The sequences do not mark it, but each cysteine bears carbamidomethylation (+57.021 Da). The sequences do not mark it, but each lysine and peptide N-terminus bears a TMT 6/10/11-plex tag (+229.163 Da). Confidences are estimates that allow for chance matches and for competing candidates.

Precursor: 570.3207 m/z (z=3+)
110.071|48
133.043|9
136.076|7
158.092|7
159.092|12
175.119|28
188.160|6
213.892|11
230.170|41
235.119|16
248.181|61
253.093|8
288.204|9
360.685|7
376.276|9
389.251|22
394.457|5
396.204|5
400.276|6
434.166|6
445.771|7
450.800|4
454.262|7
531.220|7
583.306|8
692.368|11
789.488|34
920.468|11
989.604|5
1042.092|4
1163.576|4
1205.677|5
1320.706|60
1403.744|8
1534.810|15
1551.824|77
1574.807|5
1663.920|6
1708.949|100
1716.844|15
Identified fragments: y1-NH3 158.092 | y1 175.119 | whole tag 230.170 | y2 288.204 | y3 389.251 | b4 2+ 445.771 | b3 789.488 | y8 920.468 | b5 989.604 | b7 1205.677 | b8 1320.706 | b9-H2O 1403.744 | precursor 1708.949
Match: SKDTVSEDTIR, almost certain, 99%
Modifications: only the fixed ones; Calculated mass: 1707.9409 Da; Matched intensity: 47%; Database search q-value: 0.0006; Source protein: Ribosome-recycling factor, mitochondrial (MRRF, Q96E11); Position in protein: 222-232; Taxon: Homo sapiens; Neutral mass: 1707.940 Da

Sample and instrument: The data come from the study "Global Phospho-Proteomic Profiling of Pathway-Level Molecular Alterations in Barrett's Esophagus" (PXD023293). Biological source: Homo sapiens. Sample conditions: material: esophageal biopsy; multiplexed: Barrett's esophagus, paired adjacent normal and non-Barrett's control biopsies. The sample was digested using trypsin. Note that the instrument was Q Exactive HF-X. Where isotope peaks gave a fragment's charge, it was converted to its singly charged m/z.